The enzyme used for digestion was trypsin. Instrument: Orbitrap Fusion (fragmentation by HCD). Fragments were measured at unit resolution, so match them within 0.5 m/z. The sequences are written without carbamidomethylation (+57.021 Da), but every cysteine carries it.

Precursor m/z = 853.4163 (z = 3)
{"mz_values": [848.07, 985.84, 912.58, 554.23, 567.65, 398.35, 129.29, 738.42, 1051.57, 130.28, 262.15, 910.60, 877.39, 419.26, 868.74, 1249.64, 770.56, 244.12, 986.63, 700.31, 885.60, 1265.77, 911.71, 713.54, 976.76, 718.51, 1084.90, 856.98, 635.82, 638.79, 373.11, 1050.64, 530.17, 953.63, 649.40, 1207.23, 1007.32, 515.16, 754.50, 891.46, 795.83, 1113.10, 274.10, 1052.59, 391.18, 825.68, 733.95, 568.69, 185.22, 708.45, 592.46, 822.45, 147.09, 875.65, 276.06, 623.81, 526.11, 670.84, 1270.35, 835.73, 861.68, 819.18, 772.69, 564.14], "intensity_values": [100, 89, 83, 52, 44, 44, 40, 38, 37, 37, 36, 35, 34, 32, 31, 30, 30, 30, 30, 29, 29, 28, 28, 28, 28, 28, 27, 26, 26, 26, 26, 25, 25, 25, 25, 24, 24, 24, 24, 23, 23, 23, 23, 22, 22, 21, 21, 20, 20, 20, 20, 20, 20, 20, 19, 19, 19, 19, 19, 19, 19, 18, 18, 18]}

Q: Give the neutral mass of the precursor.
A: The expression (m/z − 1.00728) × 3 evaluates to 2557.227 Da.

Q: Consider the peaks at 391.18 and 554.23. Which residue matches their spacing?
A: The gap amounts to 163.05; the matching residue is tyrosine (Y) at residue mass 163.06.

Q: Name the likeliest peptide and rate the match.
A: [Gln->pyro-Glu]-QYADKFSLDELNQLDKIYEDK (confident)

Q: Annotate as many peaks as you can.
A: y16++ at 985.84; y4+ at 554.23; y6++ at 398.35; y18+++ at 738.42; b9+ at 1051.57; y2+ at 262.15; y7+ at 910.60; y14++ at 868.74; y17+++ at 700.31; y10+ at 1265.77; y16-H2O++ at 976.76; b18++ at 1084.90; y5-H2O+ at 649.40; y12++ at 754.50; b9+ iso1 at 1052.59; y3+ at 391.18; a6+ at 708.45; y1+ at 147.09

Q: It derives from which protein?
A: DUF2059 domain-containing protein (BK022_15545, A0A1S1NYZ1), residues 89 to 109 (not unique: other genes encoding it, 1).

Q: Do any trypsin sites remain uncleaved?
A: 2 altogether: after K5 and K16.

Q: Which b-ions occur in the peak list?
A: b9 and b18.